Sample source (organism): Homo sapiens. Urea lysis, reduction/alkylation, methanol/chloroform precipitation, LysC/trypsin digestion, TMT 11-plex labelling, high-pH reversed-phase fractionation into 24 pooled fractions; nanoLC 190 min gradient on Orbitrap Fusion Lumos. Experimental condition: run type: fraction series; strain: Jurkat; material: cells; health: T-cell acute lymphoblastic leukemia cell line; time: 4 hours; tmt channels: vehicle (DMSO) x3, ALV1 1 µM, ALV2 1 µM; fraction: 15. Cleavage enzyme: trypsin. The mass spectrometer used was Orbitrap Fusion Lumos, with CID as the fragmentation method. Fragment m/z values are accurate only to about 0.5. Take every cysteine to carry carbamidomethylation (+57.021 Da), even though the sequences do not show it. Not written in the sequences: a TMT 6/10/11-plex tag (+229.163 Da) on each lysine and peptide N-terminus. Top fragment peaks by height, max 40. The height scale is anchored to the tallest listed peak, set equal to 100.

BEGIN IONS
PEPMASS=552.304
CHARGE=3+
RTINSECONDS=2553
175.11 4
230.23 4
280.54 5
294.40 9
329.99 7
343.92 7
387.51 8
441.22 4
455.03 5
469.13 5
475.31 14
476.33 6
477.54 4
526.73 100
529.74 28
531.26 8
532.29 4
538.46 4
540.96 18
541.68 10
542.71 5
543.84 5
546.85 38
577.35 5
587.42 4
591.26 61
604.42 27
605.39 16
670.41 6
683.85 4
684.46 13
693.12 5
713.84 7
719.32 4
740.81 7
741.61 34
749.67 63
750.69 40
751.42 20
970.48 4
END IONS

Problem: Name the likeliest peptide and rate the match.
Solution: KVSYDEWNR (99%)

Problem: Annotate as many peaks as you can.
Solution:
* 526.73 = b5++
* 591.26 = b6++
* 604.42 = y4
* 475.31 = y3
* 294.40 = b1++
* 387.51 = b3++
* 740.81 = b8++
* 343.92 = b2++
* 476.33 = y3 isotope
* 469.13 = b4++
* 683.85 = b7++
* 587.42 = b1
* 175.11 = y1
* 719.32 = y5

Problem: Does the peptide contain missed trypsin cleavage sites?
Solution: Cleavage did not occur after K1; the total is 1.

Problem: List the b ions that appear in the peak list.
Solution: b1, b2, b3, b4, b5, b6, b7 and b8.

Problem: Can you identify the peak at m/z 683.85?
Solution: What appears at m/z 683.85 is b7++, namely the first 7 residues (KVSYDEW), charge 2+.